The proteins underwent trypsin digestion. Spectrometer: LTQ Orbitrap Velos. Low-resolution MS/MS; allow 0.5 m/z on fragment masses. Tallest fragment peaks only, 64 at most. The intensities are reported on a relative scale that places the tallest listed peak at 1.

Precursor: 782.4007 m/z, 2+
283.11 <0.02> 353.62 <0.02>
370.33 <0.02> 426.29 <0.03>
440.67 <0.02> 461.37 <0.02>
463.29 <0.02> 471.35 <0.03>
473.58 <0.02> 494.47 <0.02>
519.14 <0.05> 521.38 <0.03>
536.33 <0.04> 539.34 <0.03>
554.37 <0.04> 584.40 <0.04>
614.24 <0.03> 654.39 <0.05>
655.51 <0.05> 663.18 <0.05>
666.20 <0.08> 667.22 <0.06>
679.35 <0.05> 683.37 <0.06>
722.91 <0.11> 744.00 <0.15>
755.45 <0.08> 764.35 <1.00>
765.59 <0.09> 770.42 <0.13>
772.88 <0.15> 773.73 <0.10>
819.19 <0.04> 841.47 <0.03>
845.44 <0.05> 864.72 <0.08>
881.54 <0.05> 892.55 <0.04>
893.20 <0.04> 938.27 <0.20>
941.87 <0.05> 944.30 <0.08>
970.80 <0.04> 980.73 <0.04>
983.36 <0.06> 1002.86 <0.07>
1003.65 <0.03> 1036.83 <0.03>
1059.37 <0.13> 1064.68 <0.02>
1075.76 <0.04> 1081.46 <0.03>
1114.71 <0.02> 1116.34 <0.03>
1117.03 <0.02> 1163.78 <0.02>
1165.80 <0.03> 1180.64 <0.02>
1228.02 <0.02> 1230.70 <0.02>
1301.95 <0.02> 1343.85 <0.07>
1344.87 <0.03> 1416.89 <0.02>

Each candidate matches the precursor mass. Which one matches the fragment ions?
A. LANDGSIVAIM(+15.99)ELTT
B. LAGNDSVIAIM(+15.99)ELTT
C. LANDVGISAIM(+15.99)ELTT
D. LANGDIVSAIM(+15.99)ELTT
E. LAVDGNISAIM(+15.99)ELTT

Chosen: D (LANGDIVSAIM(+15.99)ELTT). b and y ions with a match: 8 for A, 7 for B, 8 for C, 11 for D and 9 for E.

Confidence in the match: 0.99
What each peak is:
463.29 y4
881.54 y8
471.35 b5
584.40 b6
683.37 b7
770.42 b8
841.47 b9
1230.70 b12
1343.85 b13
666.20 b7-NH3
1344.87 b13 iso1